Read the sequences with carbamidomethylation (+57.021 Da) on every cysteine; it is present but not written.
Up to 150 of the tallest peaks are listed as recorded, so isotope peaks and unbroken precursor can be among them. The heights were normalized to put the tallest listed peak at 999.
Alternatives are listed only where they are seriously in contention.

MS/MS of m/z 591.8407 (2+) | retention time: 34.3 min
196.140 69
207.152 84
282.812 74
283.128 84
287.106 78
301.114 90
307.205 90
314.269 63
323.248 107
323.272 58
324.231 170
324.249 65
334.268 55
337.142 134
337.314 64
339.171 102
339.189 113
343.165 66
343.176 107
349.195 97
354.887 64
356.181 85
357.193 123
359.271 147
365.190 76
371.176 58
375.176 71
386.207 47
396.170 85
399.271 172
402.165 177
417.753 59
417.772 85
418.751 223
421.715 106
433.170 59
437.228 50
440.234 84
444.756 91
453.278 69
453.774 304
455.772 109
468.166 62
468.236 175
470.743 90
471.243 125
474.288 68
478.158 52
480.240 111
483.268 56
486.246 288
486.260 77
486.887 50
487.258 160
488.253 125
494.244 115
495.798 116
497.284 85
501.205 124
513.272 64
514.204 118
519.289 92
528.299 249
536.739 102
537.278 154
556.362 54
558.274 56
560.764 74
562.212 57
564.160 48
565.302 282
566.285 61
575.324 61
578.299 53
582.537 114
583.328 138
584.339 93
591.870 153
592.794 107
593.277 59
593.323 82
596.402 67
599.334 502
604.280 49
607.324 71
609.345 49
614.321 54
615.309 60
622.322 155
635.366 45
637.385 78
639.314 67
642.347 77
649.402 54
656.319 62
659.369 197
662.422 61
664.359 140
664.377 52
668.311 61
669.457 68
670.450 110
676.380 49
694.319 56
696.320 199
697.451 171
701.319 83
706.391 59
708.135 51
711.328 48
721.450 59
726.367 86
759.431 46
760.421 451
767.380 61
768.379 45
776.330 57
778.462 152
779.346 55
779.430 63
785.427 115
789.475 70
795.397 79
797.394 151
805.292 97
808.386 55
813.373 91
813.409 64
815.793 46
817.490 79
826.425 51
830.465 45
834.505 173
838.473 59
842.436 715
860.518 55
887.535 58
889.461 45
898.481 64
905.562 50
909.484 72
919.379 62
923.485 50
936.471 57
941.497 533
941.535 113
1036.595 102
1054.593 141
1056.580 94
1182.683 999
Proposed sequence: KLVGWLHAMK (confidence 99%)
Share of listed intensity explained: 30%
Backbone bonds with an ion: 9 of 9
Observed mass: 1181.667 Da
Order not shown by the fragments: none
Fragment annotation:
1182.68  p
842.44  y7
941.50  y8
599.33  y5
486.25  y4
834.51  b7
697.45  b6
324.23  b3-17
1054.59  y9
583.33  p-17^2
357.19  int(GWL)
785.43  y6
323.25  b3-18
343.18  int(VGW)
421.72  y7^2
1036.60  b9
349.20  y3
519.29  y9-17^2
444.76  b8-17^2
817.49  b7-17
453.28  b8^2
417.75  b7^2
887.54  b8-18

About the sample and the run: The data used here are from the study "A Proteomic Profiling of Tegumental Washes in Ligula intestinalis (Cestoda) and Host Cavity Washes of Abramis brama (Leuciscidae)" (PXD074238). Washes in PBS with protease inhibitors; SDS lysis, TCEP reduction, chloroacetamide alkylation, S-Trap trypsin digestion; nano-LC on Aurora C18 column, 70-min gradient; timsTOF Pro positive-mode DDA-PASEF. The sample: extract: PBS wash with protease inhibitors. Proteolysis: trypsin. Analysis was carried out on timsTOF Pro.